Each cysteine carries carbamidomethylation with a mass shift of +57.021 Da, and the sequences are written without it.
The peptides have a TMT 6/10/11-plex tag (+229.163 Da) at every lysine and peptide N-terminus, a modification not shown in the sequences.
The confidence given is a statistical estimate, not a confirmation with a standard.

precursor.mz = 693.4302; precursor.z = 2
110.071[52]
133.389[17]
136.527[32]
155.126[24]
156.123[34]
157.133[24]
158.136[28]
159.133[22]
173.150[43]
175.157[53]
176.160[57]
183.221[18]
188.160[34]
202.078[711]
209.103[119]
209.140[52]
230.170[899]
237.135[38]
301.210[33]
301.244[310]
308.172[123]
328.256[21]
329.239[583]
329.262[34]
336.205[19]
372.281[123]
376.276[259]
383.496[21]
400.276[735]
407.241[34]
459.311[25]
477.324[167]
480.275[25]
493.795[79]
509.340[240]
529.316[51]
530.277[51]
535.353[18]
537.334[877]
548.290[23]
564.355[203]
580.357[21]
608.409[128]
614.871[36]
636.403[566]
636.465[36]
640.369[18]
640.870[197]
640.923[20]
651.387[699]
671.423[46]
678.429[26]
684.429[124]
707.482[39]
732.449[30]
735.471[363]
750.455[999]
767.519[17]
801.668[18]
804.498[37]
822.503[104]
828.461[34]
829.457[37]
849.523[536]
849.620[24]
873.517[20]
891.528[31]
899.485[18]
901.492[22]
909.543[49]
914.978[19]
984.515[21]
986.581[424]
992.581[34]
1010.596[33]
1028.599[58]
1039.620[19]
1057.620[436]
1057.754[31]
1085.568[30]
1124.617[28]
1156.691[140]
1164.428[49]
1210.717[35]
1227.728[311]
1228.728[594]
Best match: VAHVVSSTK (prob. 99%)
PTMs: only the fixed ones | Cleavages seen: 8 of 8 | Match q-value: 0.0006
Peak labels: 110.071 = imm. H; 209.103 = internal AH; 209.140 = internal HV-CO; 230.170 = cleaved tag; 237.135 = internal HV; 301.244 = a1; 308.172 = internal AHV; 329.239 = b1; 336.205 = internal HVV; 372.281 = a2; 376.276 = y1; 400.276 = b2; 407.241 = internal AHVV; 459.311 = y2-H2O; 477.324 = y2; 493.795 = y7++; 509.340 = a3; 529.316 = y8++; 537.334 = b3; 564.355 = y3; 608.409 = a4; 636.403 = b4; 651.387 = y4; 684.429 = precursor-H2O++; 707.482 = a5; 732.449 = y5-H2O; 735.471 = b5; 750.455 = y5; 804.498 = b6-H2O; 822.503 = b6; 849.523 = y6; 891.528 = b7-H2O; 909.543 = b7; 986.581 = y7; 992.581 = b8-H2O; 1039.620 = y8-H2O; 1057.620 = y8

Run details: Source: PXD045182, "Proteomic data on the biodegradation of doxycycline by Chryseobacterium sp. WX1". Taxonomy: Chryseobacterium sp. P567. Recorded for this sample: strain: WX1; material: cells; time: 24 h; medium: doxycycline degradation medium. The proteins had been digested by trypsin. Instrument: Orbitrap Exploris 480 (fragmentation by HCD).